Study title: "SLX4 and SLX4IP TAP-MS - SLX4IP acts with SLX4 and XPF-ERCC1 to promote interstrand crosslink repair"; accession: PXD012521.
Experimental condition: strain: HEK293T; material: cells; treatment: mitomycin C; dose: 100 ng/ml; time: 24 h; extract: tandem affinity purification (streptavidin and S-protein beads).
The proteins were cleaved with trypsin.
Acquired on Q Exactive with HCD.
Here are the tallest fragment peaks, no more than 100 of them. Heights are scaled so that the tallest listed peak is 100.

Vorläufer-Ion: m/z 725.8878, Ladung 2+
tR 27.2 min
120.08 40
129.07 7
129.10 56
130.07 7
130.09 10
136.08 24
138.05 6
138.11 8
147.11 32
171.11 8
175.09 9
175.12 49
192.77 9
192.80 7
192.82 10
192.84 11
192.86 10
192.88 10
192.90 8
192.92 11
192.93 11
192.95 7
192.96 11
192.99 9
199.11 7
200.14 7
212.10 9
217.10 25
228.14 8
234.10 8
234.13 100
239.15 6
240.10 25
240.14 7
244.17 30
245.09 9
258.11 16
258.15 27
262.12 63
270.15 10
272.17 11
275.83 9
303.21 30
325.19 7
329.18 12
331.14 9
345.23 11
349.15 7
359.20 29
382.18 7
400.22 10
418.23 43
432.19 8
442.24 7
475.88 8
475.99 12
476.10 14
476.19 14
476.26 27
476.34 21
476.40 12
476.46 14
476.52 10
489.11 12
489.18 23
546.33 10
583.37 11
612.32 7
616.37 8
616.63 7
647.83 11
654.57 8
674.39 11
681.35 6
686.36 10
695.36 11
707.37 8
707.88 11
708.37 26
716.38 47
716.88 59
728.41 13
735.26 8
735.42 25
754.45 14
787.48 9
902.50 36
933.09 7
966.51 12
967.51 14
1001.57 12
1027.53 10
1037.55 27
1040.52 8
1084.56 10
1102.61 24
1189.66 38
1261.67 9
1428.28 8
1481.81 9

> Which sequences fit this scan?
{"NFSTVDIQKN(deam)GVK": "high"}

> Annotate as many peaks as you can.
147.11,y1
303.21,y3
418.23,y4
546.33,y5
674.39,y6
787.48,y7
902.50,y8
1001.57,y9
1102.61,y10
1189.66,y11
262.12,b2
349.15,b3
129.10,y1-H2O
130.09,y1-NH3
400.22,y4-H2O
329.18,y6-NH3++
245.09,b2-NH3
331.14,b3-H2O
432.19,b4-H2O
234.13,a2
716.88,precursor-H2O++
120.08,Imm-F

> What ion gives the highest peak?
That peak, m/z 234.13, is a2: the first 2 residues (NF), charge 1+, minus CO.

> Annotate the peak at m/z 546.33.
The ion observed at m/z 546.33 is y5. It represents the last 5 residues (KNGVK), charge 1+.